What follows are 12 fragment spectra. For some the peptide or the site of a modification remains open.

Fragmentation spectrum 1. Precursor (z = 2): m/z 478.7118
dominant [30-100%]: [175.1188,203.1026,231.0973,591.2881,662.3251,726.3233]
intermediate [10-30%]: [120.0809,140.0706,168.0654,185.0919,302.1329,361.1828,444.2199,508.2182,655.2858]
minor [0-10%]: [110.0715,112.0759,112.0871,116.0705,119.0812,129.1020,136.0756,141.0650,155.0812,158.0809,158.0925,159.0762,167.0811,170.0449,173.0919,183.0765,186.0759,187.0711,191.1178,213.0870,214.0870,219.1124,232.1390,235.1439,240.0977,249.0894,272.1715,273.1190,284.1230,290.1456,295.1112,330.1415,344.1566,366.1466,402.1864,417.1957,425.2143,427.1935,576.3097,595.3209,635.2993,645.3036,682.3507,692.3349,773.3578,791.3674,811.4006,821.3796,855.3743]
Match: TEAFM[Oxidation]ADR (0.99)
Precursor mass error: +2.2 ppm
Cleavages seen: 6 of 7
Fragment annotation:
- 175.1188: y1 +R
- 290.1456: y2 +D
- 361.1828: y3 +A
- 508.2182: y4 +M[Oxidation]
- 655.2858: y5 +F
- 726.3233: y6 +A
- 231.0973: b2 +TE
- 302.1329: b3 +A
- 158.0925: y1-NH3
- 273.1190: y2-NH3
- 344.1566: y3-NH3
- 444.2199: y4-CH4SO
- 591.2881: y5-CH4SO
- 662.3251: y6-CH4SO
- 791.3674: y7-CH4SO
- 213.0870: b2-H2O
- 284.1230: b3-H2O
- 203.1026: a2
- 159.0762: AD-CO internal
- 187.0711: AD internal
- 191.1178: AF-CO internal
- 219.1124: AF internal
- 295.1112: FM[Oxidation] internal
- 366.1466: AFM[Oxidation] internal
- 112.0871: R-NH3 immonium
- 120.0809: F immonium

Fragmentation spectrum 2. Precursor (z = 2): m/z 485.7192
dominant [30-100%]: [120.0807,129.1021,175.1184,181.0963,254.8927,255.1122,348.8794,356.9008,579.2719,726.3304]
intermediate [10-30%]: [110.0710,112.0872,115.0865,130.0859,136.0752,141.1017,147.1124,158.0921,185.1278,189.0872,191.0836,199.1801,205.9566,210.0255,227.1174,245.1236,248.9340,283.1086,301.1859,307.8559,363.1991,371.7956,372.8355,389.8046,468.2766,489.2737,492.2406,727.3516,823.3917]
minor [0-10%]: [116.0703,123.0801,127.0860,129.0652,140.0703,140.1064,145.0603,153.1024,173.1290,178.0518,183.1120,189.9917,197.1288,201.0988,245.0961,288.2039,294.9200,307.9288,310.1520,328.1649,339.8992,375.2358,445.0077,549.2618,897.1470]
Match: M[Oxidation]PFSESTR (0.99)
Precursor mass error: +1.3 ppm
Cleavages seen: 6 of 7
Fragment annotation:
- 175.1184: y1 +R
- 363.1991: y3 +ST
- 492.2406: y4 +E
- 579.2719: y5 +S
- 823.3917: y7 +PF
- 245.0961: b2 +M[Oxidation]P
- 158.0921: y1-NH3
- 181.0963: b2-CH4SO
- 328.1649: b3-CH4SO
- 112.0872: R-NH3 immonium
- 120.0807: F immonium

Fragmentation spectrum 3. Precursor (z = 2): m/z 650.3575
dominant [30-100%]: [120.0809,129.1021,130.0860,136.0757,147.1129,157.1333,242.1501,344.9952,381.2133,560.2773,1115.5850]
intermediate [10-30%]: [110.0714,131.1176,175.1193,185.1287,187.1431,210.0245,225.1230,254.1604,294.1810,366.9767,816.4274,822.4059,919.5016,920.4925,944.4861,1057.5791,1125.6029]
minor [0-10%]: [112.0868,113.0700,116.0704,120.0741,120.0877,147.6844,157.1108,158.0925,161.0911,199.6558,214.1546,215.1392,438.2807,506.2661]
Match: AIPRPGTPESFK (0.90)
Precursor mass error: +1.7 ppm
Cleavages seen: 5 of 11
Fragment annotation:
- 147.1129: y1 +K
- 294.1810: y2 +F
- 381.2133: y3 +S
- 1115.5850: y10
- 185.1287: b2 +AI
- 438.2807: b4 +PR
- 919.5016: b9
- 129.1021: y1-H2O
- 130.0860: y1-NH3
- 157.1333: a2
- 254.1604: PR internal
- 112.0868: R-NH3 immonium
- 120.0809: F immonium

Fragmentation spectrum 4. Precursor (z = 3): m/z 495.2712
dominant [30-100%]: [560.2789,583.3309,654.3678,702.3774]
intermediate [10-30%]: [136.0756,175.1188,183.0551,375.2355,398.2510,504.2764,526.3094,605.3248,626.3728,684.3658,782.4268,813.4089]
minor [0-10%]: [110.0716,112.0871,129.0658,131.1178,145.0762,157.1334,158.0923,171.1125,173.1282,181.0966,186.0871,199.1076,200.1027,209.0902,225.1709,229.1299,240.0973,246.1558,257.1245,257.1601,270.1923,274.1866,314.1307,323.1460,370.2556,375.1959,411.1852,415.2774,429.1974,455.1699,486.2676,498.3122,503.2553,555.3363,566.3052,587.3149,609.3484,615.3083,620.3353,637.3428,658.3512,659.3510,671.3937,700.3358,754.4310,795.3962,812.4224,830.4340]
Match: RLQQGAQPTETVR (0.99)
Precursor mass error: +1.0 ppm
Cleavages seen: 11 of 12
Fragment annotation:
- 175.1188: y1 +R
- 274.1866: y2 +V
- 375.2355: y3 +T
- 504.2764: y4 +E
- 605.3248: y5 +T
- 702.3774: y6 +P
- 830.4340: y7 +Q
- 270.1923: b2 +RL
- 398.2510: b3 +Q
- 526.3094: b4 +Q
- 583.3309: b5 +G
- 654.3678: b6 +A
- 782.4268: b7 +Q
- 158.0923: y1-NH3
- 257.1601: y2-NH3
- 486.2676: y4-H2O
- 587.3149: y5-H2O
- 684.3658: y6-H2O
- 812.4224: y7-H2O
- 813.4089: y7-NH3
- 566.3052: b5-NH3
- 637.3428: b6-NH3
- 370.2556: a3
- 498.3122: a4
- 555.3363: a5
- 626.3728: a6
- 754.4310: a7
- 129.0658: GA internal
- 171.1125: PT-CO internal
- 181.0966: PT-H2O internal
- 186.0871: QG internal
- 199.1076: PT internal
- 200.1027: AQ internal
- 229.1299: QQ-CO internal
- 257.1245: QQ internal
- 429.1974: PTET internal
- 112.0871: R-NH3 immonium

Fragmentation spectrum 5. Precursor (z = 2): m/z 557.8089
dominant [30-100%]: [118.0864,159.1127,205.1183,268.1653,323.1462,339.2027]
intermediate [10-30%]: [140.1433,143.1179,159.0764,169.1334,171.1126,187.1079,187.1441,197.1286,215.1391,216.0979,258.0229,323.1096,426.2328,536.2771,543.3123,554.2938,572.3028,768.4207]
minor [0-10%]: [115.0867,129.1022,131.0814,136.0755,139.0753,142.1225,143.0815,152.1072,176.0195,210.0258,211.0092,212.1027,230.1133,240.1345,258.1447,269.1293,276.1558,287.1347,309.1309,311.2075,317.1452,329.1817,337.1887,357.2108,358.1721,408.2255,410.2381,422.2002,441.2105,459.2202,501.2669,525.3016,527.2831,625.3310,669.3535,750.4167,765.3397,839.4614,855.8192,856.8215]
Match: LTSQAAPVAASV (0.99)
Precursor mass error: +0.2 ppm
Cleavages seen: 8 of 11
Fragment annotation:
- 118.0864: y1 +V
- 205.1183: y2 +S
- 276.1558: y3 +A
- 543.3123: y6 +PVA
- 215.1391: b2 +LT
- 501.2669: b5 +SQA
- 572.3028: b6 +A
- 669.3535: b7 +P
- 768.4207: b8 +V
- 839.4614: b9 +A
- 187.1079: y2-H2O
- 258.1447: y3-H2O
- 329.1817: y4-H2O
- 525.3016: y6-H2O
- 197.1286: b2-H2O
- 554.2938: b6-H2O
- 750.4167: b8-H2O
- 187.1441: a2
- 115.0867: AA-CO internal
- 131.0814: AS-CO internal
- 143.0815: AA internal
- 143.1179: VA-CO internal
- 159.0764: AS internal
- 171.1126: VA internal
- 212.1027: AAS-H2O internal
- 216.0979: SQ internal
- 230.1133: AAS internal
- 240.1345: AAP internal
- 268.1653: APV internal
- 287.1347: SQA internal
- 317.1452: TSQ internal
- 339.2027: AAPV internal
- 358.1721: SQAA internal
- 426.2328: PVAAS internal

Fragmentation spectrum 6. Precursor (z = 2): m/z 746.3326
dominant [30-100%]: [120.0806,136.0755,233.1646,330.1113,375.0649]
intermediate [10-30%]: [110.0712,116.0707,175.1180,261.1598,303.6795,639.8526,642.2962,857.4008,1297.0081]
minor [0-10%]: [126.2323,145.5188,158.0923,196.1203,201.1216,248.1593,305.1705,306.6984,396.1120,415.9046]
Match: [Gln->pyro-Glu]-QAM[Oxidation]IQAVEDM[Oxidation]GQR (0.90)
Precursor mass error: +0.9 ppm
Cleavages seen: 3 of 12
Fragment annotation:
- 175.1180: y1 +R
- 330.1113: b3 +[Gln->pyro-Glu]-QAM[Oxidation]
- 642.2962: b6 +IQA
- 158.0923: y1-NH3

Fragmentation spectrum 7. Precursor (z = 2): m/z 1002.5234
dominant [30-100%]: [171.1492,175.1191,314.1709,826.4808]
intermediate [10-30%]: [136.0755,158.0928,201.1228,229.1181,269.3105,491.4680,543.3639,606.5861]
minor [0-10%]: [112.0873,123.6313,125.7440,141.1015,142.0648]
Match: VVDIASYNC[Carbamidomethyl]RPGEVIGVR (0.60); another sequence or form (0.40)
Fragment annotation:
- 175.1191: y1 +R
- 543.3639: y5
- 826.4808: y8 +PGE
- 314.1709: b3 +VVD
- 158.0928: y1-NH3
- 171.1492: a2
- 201.1228: DI-CO internal
- 229.1181: DI internal
- 112.0873: R-NH3 immonium
- 136.0755: Y immonium

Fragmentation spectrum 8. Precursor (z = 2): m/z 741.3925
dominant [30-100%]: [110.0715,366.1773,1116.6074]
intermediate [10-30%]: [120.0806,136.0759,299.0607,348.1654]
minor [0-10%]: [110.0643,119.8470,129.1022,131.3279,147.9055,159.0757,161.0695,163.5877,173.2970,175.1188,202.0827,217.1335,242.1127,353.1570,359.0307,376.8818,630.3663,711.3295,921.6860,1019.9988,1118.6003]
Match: DLHPFIESPAVTR (0.90)
Precursor mass error: +2.0 ppm
Cleavages seen: 3 of 12
Fragment annotation:
- 175.1188: y1 +R
- 630.3663: y6
- 1116.6074: y10
- 366.1773: b3 +DLH
- 348.1654: b3-H2O
- 110.0715: H immonium
- 120.0806: F immonium

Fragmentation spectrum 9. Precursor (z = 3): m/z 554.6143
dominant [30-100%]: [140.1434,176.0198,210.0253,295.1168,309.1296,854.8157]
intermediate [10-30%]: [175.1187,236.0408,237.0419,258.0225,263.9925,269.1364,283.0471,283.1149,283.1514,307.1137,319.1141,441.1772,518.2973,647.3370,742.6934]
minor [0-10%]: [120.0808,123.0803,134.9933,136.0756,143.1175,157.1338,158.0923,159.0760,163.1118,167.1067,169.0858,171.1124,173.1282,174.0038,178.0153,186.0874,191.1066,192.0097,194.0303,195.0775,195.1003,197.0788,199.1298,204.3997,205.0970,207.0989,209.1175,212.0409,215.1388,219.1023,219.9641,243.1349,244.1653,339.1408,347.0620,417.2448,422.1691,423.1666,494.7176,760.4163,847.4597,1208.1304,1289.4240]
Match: IENAQTSASLETLER (0.90)
Precursor mass error: -3.4 ppm
Cleavages seen: 7 of 14
Fragment annotation:
- 175.1187: y1 +R
- 417.2448: y3 +LE
- 518.2973: y4 +T
- 647.3370: y5 +E
- 760.4163: y6 +L
- 847.4597: y7 +S
- 243.1349: b2 +IE
- 158.0923: y1-NH3
- 215.1388: a2

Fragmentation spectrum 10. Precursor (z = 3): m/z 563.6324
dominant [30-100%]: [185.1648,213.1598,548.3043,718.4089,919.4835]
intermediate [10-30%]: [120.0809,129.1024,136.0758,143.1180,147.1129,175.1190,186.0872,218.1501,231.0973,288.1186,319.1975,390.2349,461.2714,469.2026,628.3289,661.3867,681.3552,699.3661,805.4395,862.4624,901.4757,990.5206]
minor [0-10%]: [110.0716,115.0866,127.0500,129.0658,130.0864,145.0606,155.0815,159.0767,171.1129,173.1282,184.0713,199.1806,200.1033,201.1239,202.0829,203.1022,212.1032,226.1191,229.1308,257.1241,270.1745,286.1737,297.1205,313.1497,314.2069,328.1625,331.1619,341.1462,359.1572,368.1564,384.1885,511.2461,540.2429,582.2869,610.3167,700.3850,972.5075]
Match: LVTEGAGAAGGSGLSAATAK (0.99)
Precursor mass error: +0.8 ppm
Cleavages seen: 15 of 19
Fragment annotation:
- 147.1129: y1 +K
- 218.1501: y2 +A
- 319.1975: y3 +T
- 390.2349: y4 +A
- 461.2714: y5 +A
- 548.3043: y6 +S
- 661.3867: y7 +L
- 718.4089: y8 +G
- 805.4395: y9 +S
- 862.4624: y10 +G
- 919.4835: y11 +G
- 990.5206: y12 +A
- 213.1598: b2 +LV
- 314.2069: b3 +T
- 628.3289: b7
- 699.3661: b8 +A
- 129.1024: y1-H2O
- 130.0864: y1-NH3
- 201.1239: y2-NH3
- 901.4757: y11-H2O
- 972.5075: y12-H2O
- 610.3167: b7-H2O
- 681.3552: b8-H2O
- 185.1648: a2
- 127.0500: GS-H2O internal
- 129.0658: GA internal
- 143.1180: GL-CO internal
- 145.0606: GS internal
- 159.0767: SA internal
- 171.1129: GL internal
- 184.0713: GGS-H2O internal
- 186.0872: GAG internal
- 200.1033: AGA internal
- 202.0829: GGS internal
- 203.1022: TE-CO internal
- 231.0973: TE internal
- 257.1241: GAGA internal
- 288.1186: TEG internal
- 331.1619: SAAT internal
- 359.1572: TEGA internal

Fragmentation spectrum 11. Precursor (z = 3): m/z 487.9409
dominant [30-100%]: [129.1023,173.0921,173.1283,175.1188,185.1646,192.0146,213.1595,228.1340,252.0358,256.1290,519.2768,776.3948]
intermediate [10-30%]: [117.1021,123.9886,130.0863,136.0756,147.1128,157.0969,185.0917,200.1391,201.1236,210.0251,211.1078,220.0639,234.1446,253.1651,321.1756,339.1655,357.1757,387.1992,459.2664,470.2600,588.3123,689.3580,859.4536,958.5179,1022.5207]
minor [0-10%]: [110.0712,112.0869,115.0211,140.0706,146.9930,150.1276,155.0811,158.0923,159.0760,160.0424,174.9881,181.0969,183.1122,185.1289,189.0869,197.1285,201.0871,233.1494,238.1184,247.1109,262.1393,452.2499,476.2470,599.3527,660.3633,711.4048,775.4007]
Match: VLVQVM[Oxidation]KEPTSSK (0.90)
Precursor mass error: +6.8 ppm
Cleavages seen: 6 of 12
Fragment annotation:
- 147.1128: y1 +K
- 234.1446: y2 +S
- 321.1756: y3 +S
- 519.2768: y5 +PT
- 1022.5207: y9
- 213.1595: b2 +VL
- 129.1023: y1-H2O
- 130.0863: y1-NH3
- 859.4536: y8-CH4SO
- 958.5179: y9-CH4SO
- 185.1646: a2

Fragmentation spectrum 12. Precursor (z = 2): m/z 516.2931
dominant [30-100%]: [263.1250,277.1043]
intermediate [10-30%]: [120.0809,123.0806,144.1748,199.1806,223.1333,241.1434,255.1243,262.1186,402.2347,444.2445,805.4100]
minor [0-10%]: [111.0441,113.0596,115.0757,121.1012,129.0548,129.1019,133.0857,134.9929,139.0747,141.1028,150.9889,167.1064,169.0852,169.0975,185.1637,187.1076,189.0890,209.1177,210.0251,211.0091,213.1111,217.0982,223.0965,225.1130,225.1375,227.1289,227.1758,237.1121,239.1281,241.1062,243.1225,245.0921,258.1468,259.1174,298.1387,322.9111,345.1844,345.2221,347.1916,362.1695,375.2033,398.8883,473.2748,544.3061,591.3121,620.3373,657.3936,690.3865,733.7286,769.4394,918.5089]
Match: IIDVFPAEK (0.99)
Precursor mass error: +1.7 ppm
Cleavages seen: 6 of 8
Fragment annotation:
- 347.1916: y3 +AEK
- 444.2445: y4 +P
- 591.3121: y5 +F
- 690.3865: y6 +V
- 805.4100: y7 +D
- 918.5089: y8 +I
- 227.1758: b2 +II
- 129.1019: y1-H2O
- 258.1468: y2-H2O
- 199.1806: a2
- 298.1387: PAE internal
- 362.1695: DVF internal
- 120.0809: F immonium

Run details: Sampled organism(s): Synechococcus elongatus PCC 7942 = FACHB-805. The study looks for two-component signaling proteins in Synechococcus elongatus PCC 7942 that may sense sugar or energy status, using a strain engineered to export sucrose (CscB-SPS). Proximity labeling with APEX2 fused to RpaA, CikB, ManS or NblS mapped the protein interactors of each factor against the parent strain without the fusion. The runs here are combined search outputs for each bait-versus-control comparison. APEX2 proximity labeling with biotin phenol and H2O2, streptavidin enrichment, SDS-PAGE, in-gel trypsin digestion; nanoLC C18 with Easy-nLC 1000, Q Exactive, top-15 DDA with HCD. Digestion enzyme: trypsin. Acquisition instrument: Q Exactive. The peak lists were processed by MaxQuant, which moves fragments of known charge to their 1+ m/z.